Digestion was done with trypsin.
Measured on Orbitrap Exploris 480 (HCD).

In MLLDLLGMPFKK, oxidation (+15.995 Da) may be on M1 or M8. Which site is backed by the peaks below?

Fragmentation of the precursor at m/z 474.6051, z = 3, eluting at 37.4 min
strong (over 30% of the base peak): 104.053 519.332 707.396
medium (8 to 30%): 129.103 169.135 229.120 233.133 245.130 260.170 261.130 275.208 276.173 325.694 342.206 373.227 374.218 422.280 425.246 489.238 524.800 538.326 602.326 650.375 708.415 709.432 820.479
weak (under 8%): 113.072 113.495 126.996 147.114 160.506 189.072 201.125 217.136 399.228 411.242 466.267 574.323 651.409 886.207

site: M1 | peptide: M(+15.99)LLDLLGMPFKK. b4+ at 489.238, b5+ at 602.326 and y6+ at 707.396 will fit M1 but will not fit M8.

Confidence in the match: secure, 99%
Interpreted peaks: y1+ 147.114; y2+ 275.208; y3+ 422.280; y4+ 519.332; y4++ 260.170; y5+ 650.375; y5++ 325.694; y6+ 707.396; y7+ 820.479; y9++ 524.800; b2+ 261.130; b3+ 374.218; b4+ 489.238; b5+ 602.326; y1-H2O+ 129.103; b4-CH4SO+ 425.246; b5-CH4SO+ 538.326; b6-CH4SO+ 651.409; a2+ 233.133; int. GM 189.072; int. LD-CO 201.125; int. PF-CO 217.136; int. LD 229.120; int. PF 245.130; int. FK 276.173; int. LLD 342.206; int. PFK 373.227; int. DLLG 399.228; immonium M 104.053